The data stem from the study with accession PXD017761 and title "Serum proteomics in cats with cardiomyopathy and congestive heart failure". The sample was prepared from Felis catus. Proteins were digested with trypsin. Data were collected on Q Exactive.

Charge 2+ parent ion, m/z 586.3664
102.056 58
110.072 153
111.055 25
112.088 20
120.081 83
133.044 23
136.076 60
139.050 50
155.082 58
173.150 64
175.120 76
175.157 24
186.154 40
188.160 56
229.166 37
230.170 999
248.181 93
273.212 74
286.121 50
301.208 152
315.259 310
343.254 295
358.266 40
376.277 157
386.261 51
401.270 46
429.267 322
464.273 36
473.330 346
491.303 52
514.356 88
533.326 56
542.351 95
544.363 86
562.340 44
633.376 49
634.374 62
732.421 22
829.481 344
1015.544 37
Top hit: [TMT6plex]-IPGMAPK[TMT6plex]
How sure: 99%
Modifications: a TMT 6/10/11-plex tag on the N-terminus and a TMT 6/10/11-plex tag on K7; Formula: C48[13C]8H96N10[15N]2O12S; Precursor neutral mass: 1170.718 Da; Order not shown by the fragments: G3-M4
Annotation: 230.17 cleaved tag; 286.12 internal-PGM; 315.26 a1; 343.25 b1; 358.27 y1-H2O; 376.28 y1; 473.33 y2; 544.36 y3; 732.42 y5; 829.48 y6